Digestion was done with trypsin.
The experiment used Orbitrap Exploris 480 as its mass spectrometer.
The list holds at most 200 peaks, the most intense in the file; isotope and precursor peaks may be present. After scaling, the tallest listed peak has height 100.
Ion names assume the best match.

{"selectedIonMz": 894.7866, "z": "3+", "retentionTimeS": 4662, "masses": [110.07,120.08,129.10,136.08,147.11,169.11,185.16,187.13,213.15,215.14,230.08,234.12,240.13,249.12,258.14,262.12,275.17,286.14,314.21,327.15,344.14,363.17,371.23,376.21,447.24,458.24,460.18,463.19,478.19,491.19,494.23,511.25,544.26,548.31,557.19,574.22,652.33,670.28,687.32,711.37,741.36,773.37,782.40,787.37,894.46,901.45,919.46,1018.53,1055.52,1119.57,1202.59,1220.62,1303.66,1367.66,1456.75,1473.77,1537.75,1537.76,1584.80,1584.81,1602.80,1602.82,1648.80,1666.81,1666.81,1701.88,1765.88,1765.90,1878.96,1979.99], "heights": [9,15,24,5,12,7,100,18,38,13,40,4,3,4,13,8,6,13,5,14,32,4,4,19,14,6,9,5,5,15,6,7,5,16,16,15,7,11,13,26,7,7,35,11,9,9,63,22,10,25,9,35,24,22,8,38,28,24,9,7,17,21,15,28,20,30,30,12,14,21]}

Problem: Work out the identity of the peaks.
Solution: y(1) = 147.11 | y(2) = 275.17 | y(3) = 376.21 | y(5) = 548.31 | y(6) = 711.37 | y(7) = 782.40 | y(8) = 919.46 | y(9) = 1018.53 | y(10) = 1119.57 | y(11) = 1220.62 | y(12) = 1367.66 | y(14) = 1537.76 | y(15) = 1666.81 | y(16) = 1765.88 | y(17) = 1878.96 | y(18) = 1979.99 | b(11) = 1202.59 | y(1)-H2O = 129.10 | y(2)-NH3 = 258.14 | y(8)-H2O = 901.45 | y(12)-CH4SO = 1303.66 | y(14)-CH4SO = 1473.77 | y(15)-CH4SO = 1602.80 | y(15)-H2O = 1648.80 | y(16)-CH4SO = 1701.88 | y(19)-NH3++ = 1055.52 | b(7)-NH3 = 787.37 | a(2) = 185.16 | internal TI = 215.14 | internal NF-CO = 234.12 | internal FT = 249.12 | internal NF = 262.12 | internal VEG = 286.14 | internal TIV = 314.21 | internal NFT = 363.17 | internal DNFT = 478.19 | internal NDNF = 491.19 | H immonium = 110.07 | F immonium = 120.08 | Y immonium = 136.08

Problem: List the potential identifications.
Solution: VINDNFTIVEGLM[+15.9949]TTVHAYTATQK, 0.99

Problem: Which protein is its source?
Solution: glyceraldehyde-3-phosphate dehydrogenase (phosphorylating) (EOD39_17230, A0A444V3Y7, Acipenser ruthenus), residues 97 to 120; number of other genes with the same peptide: 2.

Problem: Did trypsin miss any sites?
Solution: None were missed.

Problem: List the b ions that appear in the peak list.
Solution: b11.